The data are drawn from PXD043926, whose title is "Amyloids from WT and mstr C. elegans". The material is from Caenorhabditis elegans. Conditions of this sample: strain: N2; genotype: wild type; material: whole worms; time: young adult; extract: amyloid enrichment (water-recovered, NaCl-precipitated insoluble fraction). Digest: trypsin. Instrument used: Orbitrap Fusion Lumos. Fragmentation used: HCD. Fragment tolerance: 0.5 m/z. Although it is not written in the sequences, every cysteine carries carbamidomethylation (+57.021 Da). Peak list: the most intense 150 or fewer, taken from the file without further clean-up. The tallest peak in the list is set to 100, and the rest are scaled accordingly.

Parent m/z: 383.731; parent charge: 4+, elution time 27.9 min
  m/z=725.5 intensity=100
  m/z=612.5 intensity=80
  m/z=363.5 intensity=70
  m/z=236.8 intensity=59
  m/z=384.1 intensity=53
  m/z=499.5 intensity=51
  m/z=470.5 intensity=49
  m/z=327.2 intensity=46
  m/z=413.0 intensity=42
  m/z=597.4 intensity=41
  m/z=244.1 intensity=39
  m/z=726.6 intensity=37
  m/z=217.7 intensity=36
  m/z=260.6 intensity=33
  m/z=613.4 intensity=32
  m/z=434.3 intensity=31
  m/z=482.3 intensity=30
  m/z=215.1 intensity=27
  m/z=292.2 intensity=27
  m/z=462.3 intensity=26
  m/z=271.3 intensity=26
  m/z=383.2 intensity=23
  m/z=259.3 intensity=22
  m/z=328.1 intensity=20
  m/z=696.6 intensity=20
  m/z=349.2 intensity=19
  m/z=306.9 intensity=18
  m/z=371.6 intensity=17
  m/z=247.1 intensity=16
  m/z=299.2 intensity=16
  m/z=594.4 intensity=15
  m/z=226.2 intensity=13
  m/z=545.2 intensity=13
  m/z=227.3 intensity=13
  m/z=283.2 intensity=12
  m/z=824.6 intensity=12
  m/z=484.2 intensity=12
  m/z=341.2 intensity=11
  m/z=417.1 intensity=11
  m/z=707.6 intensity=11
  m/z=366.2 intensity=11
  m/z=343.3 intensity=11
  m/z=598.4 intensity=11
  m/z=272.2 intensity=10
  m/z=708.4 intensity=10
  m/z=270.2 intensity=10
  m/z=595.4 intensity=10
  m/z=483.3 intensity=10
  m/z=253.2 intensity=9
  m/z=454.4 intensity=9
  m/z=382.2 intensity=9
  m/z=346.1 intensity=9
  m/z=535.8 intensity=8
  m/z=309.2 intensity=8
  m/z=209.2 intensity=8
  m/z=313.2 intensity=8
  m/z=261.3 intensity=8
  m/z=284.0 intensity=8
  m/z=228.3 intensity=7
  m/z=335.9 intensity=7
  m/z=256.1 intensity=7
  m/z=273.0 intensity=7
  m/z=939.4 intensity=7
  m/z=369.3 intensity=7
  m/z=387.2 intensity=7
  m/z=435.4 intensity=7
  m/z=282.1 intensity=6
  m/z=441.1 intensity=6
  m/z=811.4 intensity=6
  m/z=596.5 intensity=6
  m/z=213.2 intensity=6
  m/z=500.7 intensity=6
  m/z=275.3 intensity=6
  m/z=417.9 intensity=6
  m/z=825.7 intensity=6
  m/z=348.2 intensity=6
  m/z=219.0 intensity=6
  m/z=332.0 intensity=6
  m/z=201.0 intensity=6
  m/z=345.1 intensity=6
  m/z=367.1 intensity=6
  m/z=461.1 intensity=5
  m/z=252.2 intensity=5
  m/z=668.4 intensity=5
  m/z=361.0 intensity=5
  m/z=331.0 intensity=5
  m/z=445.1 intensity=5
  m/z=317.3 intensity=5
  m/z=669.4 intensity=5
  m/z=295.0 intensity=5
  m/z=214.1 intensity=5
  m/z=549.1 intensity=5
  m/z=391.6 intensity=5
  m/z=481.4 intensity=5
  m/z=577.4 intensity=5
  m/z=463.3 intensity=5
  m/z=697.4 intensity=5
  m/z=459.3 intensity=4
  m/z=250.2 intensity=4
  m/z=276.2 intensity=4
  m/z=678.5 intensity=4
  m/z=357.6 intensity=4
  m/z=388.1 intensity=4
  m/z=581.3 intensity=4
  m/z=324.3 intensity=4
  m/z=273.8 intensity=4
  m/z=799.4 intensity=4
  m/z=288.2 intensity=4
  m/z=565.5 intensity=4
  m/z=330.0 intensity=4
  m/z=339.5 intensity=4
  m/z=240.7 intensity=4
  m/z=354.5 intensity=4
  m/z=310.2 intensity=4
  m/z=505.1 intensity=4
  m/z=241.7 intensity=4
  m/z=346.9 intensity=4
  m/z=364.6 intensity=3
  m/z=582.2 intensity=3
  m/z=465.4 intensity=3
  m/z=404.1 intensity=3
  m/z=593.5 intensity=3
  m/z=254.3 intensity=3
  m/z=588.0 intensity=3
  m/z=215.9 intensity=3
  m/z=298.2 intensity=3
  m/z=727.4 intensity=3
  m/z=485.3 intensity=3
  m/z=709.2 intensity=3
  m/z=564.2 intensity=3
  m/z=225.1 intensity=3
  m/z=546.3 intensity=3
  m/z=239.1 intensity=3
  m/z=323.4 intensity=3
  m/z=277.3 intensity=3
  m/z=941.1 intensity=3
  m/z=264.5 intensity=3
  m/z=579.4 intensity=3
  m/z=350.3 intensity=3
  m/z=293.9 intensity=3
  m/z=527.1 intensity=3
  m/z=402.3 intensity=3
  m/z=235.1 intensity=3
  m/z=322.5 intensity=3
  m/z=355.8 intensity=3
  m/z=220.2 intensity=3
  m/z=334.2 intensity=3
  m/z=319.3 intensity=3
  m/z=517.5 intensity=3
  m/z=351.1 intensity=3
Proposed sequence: YKGIMDVLIRVPK, near certain
Modified residues: none; Monoisotopic mass: 1530.8956 Da; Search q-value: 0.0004; Precursor neutral mass: 1530.895 Da
Peaks accounted for:
y2-H2O	226.2
y2	244.1
b2	292.2
y5^2+	306.9
y3	343.3
b3	349.2
b3 iso1	350.3
y6^2+	363.5
y7^2+	413.0
b4	462.3
b4 iso1	463.3
y8^2+	470.5
y4	499.5
y9^2+	535.8
y5-H2O	594.4
y5	612.5
y5 iso1	613.4
y6	725.5
y6 iso1	726.6
y7	824.6
y7 iso1	825.7